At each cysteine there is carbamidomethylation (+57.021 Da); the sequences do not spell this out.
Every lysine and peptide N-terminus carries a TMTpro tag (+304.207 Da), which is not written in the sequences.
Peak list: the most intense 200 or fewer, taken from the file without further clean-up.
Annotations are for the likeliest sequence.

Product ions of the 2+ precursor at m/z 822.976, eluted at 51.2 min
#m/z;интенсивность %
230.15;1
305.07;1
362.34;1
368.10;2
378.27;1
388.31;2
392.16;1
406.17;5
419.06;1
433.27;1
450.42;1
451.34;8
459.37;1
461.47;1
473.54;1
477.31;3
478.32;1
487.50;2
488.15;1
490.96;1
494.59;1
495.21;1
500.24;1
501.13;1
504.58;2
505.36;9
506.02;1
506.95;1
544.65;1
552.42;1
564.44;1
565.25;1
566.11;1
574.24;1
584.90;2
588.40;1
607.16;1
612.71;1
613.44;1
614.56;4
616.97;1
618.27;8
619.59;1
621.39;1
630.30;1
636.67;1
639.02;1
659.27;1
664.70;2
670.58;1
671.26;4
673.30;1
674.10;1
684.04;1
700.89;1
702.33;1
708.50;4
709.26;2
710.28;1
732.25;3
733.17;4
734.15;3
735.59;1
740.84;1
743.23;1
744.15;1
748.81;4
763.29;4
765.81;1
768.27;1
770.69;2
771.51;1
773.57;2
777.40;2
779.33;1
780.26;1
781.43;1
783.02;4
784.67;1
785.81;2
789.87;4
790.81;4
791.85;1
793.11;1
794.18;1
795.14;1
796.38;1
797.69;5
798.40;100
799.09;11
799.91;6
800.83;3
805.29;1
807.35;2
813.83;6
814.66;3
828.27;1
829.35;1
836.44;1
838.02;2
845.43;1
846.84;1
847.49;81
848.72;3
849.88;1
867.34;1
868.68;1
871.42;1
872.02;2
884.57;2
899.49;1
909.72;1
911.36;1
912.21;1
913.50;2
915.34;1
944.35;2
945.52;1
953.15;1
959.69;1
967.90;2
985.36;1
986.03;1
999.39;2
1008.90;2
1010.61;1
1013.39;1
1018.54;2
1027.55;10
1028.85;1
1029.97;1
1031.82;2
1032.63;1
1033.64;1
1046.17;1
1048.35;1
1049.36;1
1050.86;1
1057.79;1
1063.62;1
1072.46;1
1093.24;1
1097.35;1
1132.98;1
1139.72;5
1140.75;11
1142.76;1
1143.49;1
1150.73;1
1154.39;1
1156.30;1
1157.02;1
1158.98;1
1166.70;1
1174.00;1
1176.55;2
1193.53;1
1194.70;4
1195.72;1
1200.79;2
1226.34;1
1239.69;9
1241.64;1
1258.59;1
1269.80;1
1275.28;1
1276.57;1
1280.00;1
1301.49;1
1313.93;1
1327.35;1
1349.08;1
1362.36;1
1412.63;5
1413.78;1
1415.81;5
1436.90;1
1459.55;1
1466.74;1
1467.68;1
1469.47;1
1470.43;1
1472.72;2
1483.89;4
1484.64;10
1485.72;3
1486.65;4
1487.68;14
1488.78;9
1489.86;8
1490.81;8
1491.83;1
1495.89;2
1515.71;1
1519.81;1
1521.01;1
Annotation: b(1) at 406.17; y(1) at 451.34; a(2) at 477.31; b(2) at 505.36; y(2) at 614.56; b(3) at 618.27; y(4) at 798.40; b(5) at 847.49; y(6) at 1027.55; y(7) at 1140.75; b(8) at 1194.70; b(8) 13C at 1195.72; y(8) at 1239.69
Proposed sequence: TVINDPSYK - 99%
Modifications: only the fixed ones | Formula: C62[13C]14H123N13[15N]4O22 | Calculated monoisotopic mass: 1643.9380 Da | Share of listed intensity explained: 46% | Backbone bonds with an ion: 6 of 8 | Protein match: UDP-glucuronosyltransferase (Ugt2b1, Q8R084) | Position in protein: 432-440 | Organism: Mus musculus

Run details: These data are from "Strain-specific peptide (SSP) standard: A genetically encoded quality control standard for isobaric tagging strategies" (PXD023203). The sample originates from Mus musculus. Digested with trypsin. The fragmentation method was CID, and the measurements were made on Orbitrap Eclipse. Expect fragment mass errors of up to 0.5 m/z.